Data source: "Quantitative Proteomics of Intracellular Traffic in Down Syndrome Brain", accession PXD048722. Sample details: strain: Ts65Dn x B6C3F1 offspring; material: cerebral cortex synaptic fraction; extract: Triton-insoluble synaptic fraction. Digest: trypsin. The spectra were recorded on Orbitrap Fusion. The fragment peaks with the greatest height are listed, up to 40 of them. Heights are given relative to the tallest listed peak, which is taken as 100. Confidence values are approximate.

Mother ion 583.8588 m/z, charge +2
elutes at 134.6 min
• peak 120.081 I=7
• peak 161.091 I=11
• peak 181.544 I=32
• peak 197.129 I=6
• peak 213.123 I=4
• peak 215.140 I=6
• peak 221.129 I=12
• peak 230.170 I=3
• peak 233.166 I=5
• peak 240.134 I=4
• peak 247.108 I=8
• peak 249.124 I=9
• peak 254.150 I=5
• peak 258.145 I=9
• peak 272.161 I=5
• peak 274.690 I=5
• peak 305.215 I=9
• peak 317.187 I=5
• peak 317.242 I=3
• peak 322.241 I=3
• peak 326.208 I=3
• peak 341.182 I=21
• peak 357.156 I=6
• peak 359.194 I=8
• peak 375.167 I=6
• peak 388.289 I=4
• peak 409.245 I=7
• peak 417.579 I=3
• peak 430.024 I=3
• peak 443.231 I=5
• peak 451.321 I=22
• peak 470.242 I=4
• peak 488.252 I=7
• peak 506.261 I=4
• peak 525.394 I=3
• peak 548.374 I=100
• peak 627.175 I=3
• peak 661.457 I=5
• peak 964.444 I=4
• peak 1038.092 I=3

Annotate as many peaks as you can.
- y1, 451.321
- y2, 548.374
- y3, 661.457
- b3, 258.145
- b4, 359.194
- b5, 506.261
- b3-H2O, 240.134
- b4-H2O, 341.182
- b5-H2O, 488.252
- internal-LT-H2O, 197.129
- internal-LT, 215.140
- internal-TF-CO, 221.129
- internal-TF, 249.124
- internal-GLT-H2O, 254.150
- internal-GLT, 272.161
- imm F, 120.081
- whole tag, 305.215

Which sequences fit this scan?
SGLTFLPK[+304.2071]
Est. probability: 0.99

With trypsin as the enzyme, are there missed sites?
Missed sites: 0.

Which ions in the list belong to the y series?
y1, y2 and y3.

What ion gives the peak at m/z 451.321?
m/z 451.321 is assigned as y1, that is, the last residue (K), charge 1+.